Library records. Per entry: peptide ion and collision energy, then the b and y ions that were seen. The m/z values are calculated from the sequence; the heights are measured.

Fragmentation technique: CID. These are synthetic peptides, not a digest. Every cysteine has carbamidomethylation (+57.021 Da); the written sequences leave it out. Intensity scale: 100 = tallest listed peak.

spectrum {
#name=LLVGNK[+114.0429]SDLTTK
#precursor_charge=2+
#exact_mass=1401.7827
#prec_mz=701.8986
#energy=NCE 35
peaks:
227.18 = 9 "b2"
248.16 = 3 "y2"
326.24 = 3 "b3"
349.21 = 6 "y3"
413.74 = 2 "b7^2"
453.75 = 2 "y7^2"
462.29 = 10 "y4"
471.26 = 1 "b8^2"
497.31 = 2 "b5"
510.77 = 4 "y8^2"
539.28 = 16 "y9^2"
577.32 = 6 "y5"
578.32 = 1 "b10^2"
588.81 = 100 "y10^2"
628.85 = 1 "b11^2"
645.36 = 17 "y11^2"
664.35 = 21 "y6"
739.45 = 6 "b6"
826.48 = 2 "b7"
906.49 = 9 "y7"
941.51 = 7 "b8"
1020.53 = 7 "y8"
1054.59 = 5 "b9"
1077.55 = 43 "y9"
1155.64 = 3 "b10"
1176.62 = 13 "y10"
1256.68 = 3 "b11"
}

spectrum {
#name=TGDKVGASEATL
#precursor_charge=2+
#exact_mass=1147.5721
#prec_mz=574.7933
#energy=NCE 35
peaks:
233.15 = 18 "y2"
274.10 = 3 "b3"
304.19 = 5 "y3"
315.17 = 2 "b7^2"
358.68 = 2 "b8^2"
402.20 = 11 "b4"
423.20 = 4 "b9^2"
433.23 = 4 "y4"
458.72 = 24 "b10^2"
495.76 = 28 "y10^2"
501.27 = 24 "b5"
509.25 = 100 "b11^2"
520.26 = 12 "y5"
524.27 = 4 "y11^2"
558.29 = 11 "b6"
591.30 = 2 "y6"
629.33 = 24 "b7"
648.32 = 12 "y7"
716.36 = 12 "b8"
747.39 = 9 "y8"
845.40 = 19 "b9"
875.48 = 3 "y9"
916.44 = 46 "b10"
990.51 = 3 "y10"
1017.48 = 9 "b11"
}

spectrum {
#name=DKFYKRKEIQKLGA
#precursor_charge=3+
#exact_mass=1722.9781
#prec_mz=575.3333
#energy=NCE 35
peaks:
244.13 = 4 "b2"
260.16 = 1 "y3"
388.26 = 2 "y4"
391.20 = 5 "b3"
443.77 = 2 "y8^2"
483.78 = 6 "b7^2"
516.31 = 8 "y5"
521.82 = 14 "y9^2"
548.30 = 9 "b8^2"
554.26 = 12 "b4"
585.87 = 5 "y10^2"
604.84 = 2 "b9^2"
629.40 = 5 "y6"
667.40 = 42 "y11^2"
668.87 = 16 "b10^2"
682.36 = 2 "b5"
732.92 = 18 "b11^2"
740.94 = 100 "y12^2"
758.44 = 2 "y7"
789.46 = 13 "b12^2"
817.97 = 8 "b13^2"
886.54 = 2 "y8"
}

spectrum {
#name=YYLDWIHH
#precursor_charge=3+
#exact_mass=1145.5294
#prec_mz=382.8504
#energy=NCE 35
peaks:
136.08 = 18 "immonium Y"
147.07 = 2 "y2^2"
156.08 = 5 "y1"
203.61 = 1 "y3^2"
293.14 = 5 "y2"
296.65 = 14 "y4^2"
327.13 = 17 "b2"
354.17 = 8 "y5^2"
406.22 = 8 "y3"
410.71 = 100 "y6^2"
440.22 = 2 "b3"
492.24 = 36 "y7^2"
496.24 = 2 "b7^2"
555.24 = 5 "b4"
592.30 = 9 "y4"
707.33 = 7 "y5"
741.32 = 2 "b5"
}

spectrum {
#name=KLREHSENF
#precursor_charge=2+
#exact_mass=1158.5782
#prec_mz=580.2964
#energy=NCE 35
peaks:
280.13 = 18 "y2"
317.14 = 5 "y5^2"
376.21 = 5 "b6^2"
398.29 = 3 "b3"
440.74 = 26 "b7^2"
496.20 = 8 "y4"
497.76 = 100 "b8^2"
527.33 = 16 "b4"
633.26 = 3 "y5"
664.39 = 26 "b5"
751.42 = 18 "b6"
762.31 = 11 "y6"
880.46 = 11 "b7"
918.41 = 13 "y7"
1031.49 = 8 "y8"
}

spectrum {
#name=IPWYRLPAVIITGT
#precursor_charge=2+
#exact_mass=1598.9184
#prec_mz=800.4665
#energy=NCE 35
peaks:
278.13 = 3 "y3"
391.22 = 9 "y4"
397.22 = 2 "b3"
499.28 = 4 "b8^2"
504.30 = 16 "y5"
520.83 = 2 "y10^2"
548.82 = 52 "b9^2"
560.29 = 3 "b4"
602.36 = 2 "y11^2"
603.37 = 6 "y6"
605.36 = 100 "b10^2"
661.90 = 77 "b11^2"
674.41 = 5 "y7"
695.40 = 3 "y12^2"
712.43 = 53 "b12^2"
716.39 = 14 "b5"
740.94 = 97 "b13^2"
743.92 = 20 "y13^2"
771.46 = 19 "y8"
829.47 = 20 "b6"
884.55 = 7 "y9"
926.52 = 3 "b7"
997.56 = 7 "b8"
1040.65 = 4 "y10"
1096.63 = 58 "b9"
1203.71 = 4 "y11"
1209.71 = 50 "b10"
1322.80 = 27 "b11"
1389.79 = 4 "y12"
1423.85 = 2 "b12"
}

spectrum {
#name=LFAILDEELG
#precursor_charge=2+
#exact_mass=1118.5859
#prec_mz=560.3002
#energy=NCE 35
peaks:
189.12 = 12 "y2"
261.16 = 9 "b2"
318.17 = 9 "y3"
332.20 = 15 "b3"
445.28 = 73 "b4"
447.21 = 67 "y4"
673.39 = 82 "b6"
675.32 = 58 "y6"
788.40 = 12 "y7"
802.43 = 15 "b7"
859.44 = 3 "y8"
931.48 = 100 "b8"
1044.56 = 6 "b9"
}

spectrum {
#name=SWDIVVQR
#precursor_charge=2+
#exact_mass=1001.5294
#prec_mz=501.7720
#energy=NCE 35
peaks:
175.12 = 15 "y1"
274.12 = 50 "b2"
303.18 = 17 "y2"
307.70 = 3 "y5^2"
365.22 = 1 "y6^2"
389.15 = 51 "b3"
402.25 = 40 "y3"
458.26 = 10 "y7^2"
601.30 = 20 "b5"
614.40 = 26 "y5"
700.37 = 9 "b6"
729.43 = 100 "y6"
828.43 = 7 "b7"
}